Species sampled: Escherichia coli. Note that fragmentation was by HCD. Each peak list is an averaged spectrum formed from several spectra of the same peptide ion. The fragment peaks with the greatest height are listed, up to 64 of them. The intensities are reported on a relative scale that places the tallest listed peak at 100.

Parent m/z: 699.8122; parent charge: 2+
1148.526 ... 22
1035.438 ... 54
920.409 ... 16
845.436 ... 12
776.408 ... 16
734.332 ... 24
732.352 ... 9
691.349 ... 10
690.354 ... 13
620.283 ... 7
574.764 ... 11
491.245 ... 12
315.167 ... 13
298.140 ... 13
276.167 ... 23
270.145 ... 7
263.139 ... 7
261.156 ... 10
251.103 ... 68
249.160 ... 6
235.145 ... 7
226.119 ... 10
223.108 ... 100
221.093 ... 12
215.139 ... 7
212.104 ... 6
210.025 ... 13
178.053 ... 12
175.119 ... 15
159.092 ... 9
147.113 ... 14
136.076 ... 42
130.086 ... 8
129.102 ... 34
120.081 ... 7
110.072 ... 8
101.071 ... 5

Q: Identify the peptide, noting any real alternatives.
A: SYLN[Deamidated]WNETENK [confident]

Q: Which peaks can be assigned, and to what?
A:
- y1-H2O, 129.102
- y1-NH3, 130.086
- immonium Y, 136.076
- y1, 147.113
- immonium W, 159.092
- a2, 223.108
- b2, 251.103
- y2, 261.156
- y4, 491.245
- y9++, 574.764
- y5, 620.283
- y6, 734.332
- y7, 920.409
- y8, 1035.438
- y9, 1148.526